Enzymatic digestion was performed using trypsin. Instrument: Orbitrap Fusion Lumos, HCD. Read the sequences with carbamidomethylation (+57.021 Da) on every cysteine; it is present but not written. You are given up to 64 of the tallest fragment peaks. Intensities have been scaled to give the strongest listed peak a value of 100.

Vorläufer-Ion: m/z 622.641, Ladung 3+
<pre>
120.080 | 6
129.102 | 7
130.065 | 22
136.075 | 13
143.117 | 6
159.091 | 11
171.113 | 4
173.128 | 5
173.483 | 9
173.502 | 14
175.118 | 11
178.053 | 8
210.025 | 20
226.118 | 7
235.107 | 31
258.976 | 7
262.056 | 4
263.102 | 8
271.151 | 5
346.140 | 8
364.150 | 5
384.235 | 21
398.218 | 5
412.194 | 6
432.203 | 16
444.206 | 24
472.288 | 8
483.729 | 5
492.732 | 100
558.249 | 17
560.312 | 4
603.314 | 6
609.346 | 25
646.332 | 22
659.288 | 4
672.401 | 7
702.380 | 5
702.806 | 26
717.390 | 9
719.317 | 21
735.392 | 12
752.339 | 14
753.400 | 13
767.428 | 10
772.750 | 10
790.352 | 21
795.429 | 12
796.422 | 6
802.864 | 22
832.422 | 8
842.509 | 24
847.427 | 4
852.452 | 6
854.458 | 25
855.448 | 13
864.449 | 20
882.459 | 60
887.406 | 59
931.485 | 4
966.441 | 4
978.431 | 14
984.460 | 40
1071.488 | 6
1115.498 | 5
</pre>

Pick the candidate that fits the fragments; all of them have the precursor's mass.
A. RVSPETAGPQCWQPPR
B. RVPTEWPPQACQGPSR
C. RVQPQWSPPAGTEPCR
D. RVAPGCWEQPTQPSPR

Answer: C, RVQPQWSPPAGTEPCR.

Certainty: 99%
Fragment annotation:
175.118: y1+
432.203: y3+
719.317: y6+
790.352: y7+
887.406: y8+
444.206: y8++
984.460: y9+
492.732: y9++
1071.488: y10+
384.235: b3+
609.346: b5+
795.429: b6+
398.218: b6++
882.459: b7+
966.441: y9-H2O+
483.729: y9-H2O++
120.080: b2-NH3++
864.449: b7-H2O+
767.428: a6+
226.118: int QP
159.091: immonium W